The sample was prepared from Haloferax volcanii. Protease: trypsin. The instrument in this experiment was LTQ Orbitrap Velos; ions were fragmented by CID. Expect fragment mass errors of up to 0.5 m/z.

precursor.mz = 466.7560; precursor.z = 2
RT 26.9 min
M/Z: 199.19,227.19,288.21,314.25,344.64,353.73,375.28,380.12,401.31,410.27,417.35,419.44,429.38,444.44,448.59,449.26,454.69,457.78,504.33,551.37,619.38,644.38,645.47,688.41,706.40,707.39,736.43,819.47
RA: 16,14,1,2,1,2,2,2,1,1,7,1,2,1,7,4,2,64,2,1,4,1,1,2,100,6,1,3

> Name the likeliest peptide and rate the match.
* LLSDETVR | 99%

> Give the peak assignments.
y6 at 706.40; parent-H2O++ at 457.78; a2 at 199.19; b2 at 227.19; y6 13C at 707.39; y5 at 619.38; y7 at 819.47; y4 at 504.33; y3 at 375.28

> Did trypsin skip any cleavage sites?
No missed cleavages.